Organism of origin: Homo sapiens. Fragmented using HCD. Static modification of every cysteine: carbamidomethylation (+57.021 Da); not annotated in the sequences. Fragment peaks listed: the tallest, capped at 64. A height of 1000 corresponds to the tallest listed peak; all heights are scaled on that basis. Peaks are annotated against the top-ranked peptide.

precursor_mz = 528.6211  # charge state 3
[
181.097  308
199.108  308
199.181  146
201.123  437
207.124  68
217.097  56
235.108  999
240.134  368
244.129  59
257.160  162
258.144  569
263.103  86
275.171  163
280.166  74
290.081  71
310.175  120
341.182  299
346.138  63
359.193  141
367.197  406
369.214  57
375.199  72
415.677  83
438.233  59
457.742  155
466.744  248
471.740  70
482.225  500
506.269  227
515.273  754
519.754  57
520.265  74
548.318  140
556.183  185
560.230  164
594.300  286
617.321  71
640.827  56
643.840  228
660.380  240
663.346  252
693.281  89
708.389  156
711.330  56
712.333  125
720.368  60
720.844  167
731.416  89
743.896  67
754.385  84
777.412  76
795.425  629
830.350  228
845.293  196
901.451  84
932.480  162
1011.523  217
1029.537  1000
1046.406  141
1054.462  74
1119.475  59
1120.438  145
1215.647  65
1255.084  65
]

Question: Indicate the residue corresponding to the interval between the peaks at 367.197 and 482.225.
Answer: Difference 115.028, in line with asparagine (N) with deamidation (residue mass 115.027).

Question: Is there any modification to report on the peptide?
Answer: Yes, it bears deamidation on N12.

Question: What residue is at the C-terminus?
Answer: Lysine, K.

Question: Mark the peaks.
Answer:
- y2, 310.175
- y3, 367.197
- y4, 482.225
- y6, 708.389
- y7, 795.425
- y8, 932.480
- y8 2+, 466.744
- y9, 1029.537
- y9 2+, 515.273
- y11, 1215.647
- y12 2+, 643.840
- y14 2+, 743.896
- b2, 199.108
- b4, 369.214
- y7-H2O, 777.412
- y8-H2O 2+, 457.742
- y9-H2O, 1011.523
- y9-H2O 2+, 506.269
- b2-H2O, 181.097
- b3-H2O, 280.166
- b5-H2O, 438.233
- internal-TV, 201.123
- internal-VAS-H2O, 240.134
- internal-VAS, 258.144
- internal-TVAS, 359.193
- internal-PHSII, 548.318
- internal-PHSIIN[+0.9840], 663.346

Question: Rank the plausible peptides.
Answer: PTVASVPHSIIN[+0.9840]GYK [secure]

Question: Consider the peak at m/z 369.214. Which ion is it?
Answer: Ion b4 is the peak at m/z 369.214: the first 4 residues (PTVA), charge 1+.

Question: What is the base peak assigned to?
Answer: Ion: y9. m/z: 1029.537. Corresponds to the last 9 residues (PHSIINGYK), charge 1+.